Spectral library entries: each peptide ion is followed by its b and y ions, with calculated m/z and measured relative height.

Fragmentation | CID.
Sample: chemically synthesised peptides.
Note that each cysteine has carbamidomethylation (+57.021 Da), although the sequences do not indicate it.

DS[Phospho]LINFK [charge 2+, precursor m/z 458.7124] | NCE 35
770.312;0.030 [b6] 634.392;0.280 [y5] 623.244;0.080 [b5]
521.308;0.580 [y4] 509.201;0.360 [b4] 408.224;1.000 [y3]
401.199;0.210 [y6^2] 396.117;0.100 [b3] 317.700;0.020 [y5^2]
294.181;0.240 [y2] 283.033;0.160 [b2] 147.113;0.030 [y1]

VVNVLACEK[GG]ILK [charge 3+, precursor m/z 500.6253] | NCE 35
1088.613;0.020 [y8] 975.529;0.030 [y7] 904.492;0.020 [y6]
744.461;0.020 [y5] 700.900;0.200 [y11^2] 677.382;0.010 [b11^2]
651.366;1.000 [y10^2] 615.419;0.020 [y4] 596.377;0.020 [b6]
594.344;0.070 [y9^2] 564.298;0.010 [b9^2] 544.810;0.100 [y8^2]
525.340;0.020 [b5] 488.268;0.070 [y7^2] 452.750;0.030 [y6^2]
412.255;0.030 [b4] 373.281;0.020 [y3] 313.187;0.040 [b3]
260.197;0.020 [y2] 199.144;0.120 [b2]

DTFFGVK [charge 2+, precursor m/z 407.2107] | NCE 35
667.309;0.070 [b6] 597.340;1.000 [y5] 568.240;0.010 [b5]
511.219;0.040 [b4] 450.271;0.280 [y4] 364.150;0.050 [b3]
349.697;0.040 [y6^2] 303.203;0.130 [y3] 299.173;0.020 [y5^2]
246.181;0.020 [y2] 217.082;0.370 [b2] 147.113;0.080 [y1]

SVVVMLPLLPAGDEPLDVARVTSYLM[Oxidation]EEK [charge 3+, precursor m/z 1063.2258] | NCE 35
1451.751;0.010 [y26^2] 1402.216;0.070 [y25^2] 1336.696;0.110 [y24^2]
1280.154;1.000 [y23^2] 1231.628;0.020 [y22^2] 1175.086;0.050 [y21^2]
1118.544;0.450 [y20^2] 1086.609;0.020 [b21^2] 1034.499;0.010 [y18^2]
952.590;0.060 [b9] 839.506;0.020 [b8] 629.369;0.040 [b6]
516.285;0.020 [b5]